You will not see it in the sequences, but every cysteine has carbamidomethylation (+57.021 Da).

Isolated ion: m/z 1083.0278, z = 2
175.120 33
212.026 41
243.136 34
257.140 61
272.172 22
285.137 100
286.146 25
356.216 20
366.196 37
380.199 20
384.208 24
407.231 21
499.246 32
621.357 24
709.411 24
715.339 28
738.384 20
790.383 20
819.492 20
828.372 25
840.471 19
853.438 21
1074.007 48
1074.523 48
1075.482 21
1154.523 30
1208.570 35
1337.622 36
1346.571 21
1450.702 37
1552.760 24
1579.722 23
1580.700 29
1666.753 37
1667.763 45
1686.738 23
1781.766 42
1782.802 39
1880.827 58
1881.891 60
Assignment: HFVDSELECNDVVLFWR (confident, 99%)
Mods: only the fixed ones
Precursor mass error: +16.7 ppm
Cleavages seen: 9 of 16
From protein: Dynamin-like GTPase OPA1, mitochondrial (OPA1, O60313)
Measured neutral mass: 2164.041 Da
Order not shown by the fragments: H1-F2, D4-S5, C9-D11, L14-W16
Assigned peaks:
y1	175.120
a2	257.140
b2	285.137
a3	356.216
b3-H2O	366.196
b3	384.208
y4	621.357
y12^2+	790.383
y6	819.492
precursor-H2O^2+	1074.007
precursor-NH3^2+	1074.523
y9	1208.570
y10	1337.622
y11	1450.702

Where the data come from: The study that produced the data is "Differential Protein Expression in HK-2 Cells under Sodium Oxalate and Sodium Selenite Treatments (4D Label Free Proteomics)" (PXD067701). The sample material stems from Homo sapiens. The sample: strain: HK-2; material: cells; treatment: sodium oxalate. The proteins were cleaved with trypsin. Setup: Q Exactive, HCD.